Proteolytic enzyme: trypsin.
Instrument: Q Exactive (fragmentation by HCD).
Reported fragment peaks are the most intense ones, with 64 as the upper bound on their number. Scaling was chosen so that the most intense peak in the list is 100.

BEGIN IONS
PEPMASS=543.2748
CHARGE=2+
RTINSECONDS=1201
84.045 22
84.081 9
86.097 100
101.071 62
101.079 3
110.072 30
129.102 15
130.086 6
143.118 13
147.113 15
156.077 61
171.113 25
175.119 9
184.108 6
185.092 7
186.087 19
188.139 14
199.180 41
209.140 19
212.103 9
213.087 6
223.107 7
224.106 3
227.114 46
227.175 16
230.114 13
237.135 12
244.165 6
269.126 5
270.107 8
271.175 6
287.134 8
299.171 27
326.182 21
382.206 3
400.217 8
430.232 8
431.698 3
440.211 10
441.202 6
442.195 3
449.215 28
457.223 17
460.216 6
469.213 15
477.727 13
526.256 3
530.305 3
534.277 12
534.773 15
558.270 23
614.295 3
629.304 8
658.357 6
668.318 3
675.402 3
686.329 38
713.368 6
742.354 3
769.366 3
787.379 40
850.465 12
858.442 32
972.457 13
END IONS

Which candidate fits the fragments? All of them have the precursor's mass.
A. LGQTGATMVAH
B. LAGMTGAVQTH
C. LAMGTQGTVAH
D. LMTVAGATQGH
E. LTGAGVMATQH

(A)
For the b and y ions, the match counts are 12 for A, 3 for B, 5 for C, 2 for D and 4 for E.

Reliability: 99%
Fragment ions: 156.077 is y1, 227.114 is y2, 326.182 is y3, 457.223 is y4, 558.270 is y5, 629.304 is y6, 686.329 is y7, 787.379 is y8, 972.457 is y10, 171.113 is b2, 299.171 is b3, 400.217 is b4, 668.318 is y7-H2O, 769.366 is y8-H2O, 449.215 is y9-H2O²⁺, 477.727 is y10-H2O²⁺, 382.206 is b4-H2O, 440.211 is b5-NH3, 742.354 is b8-H2O, 143.118 is a2, 271.175 is a3, 186.087 is GQ internal, 212.103 is QT-H2O internal, 230.114 is QT internal, 269.126 is GQT-H2O internal, 287.134 is GQT internal, 84.045 is imm. Q-NH3, 86.097 is imm. L/I, 101.071 is imm. Q, 110.072 is imm. H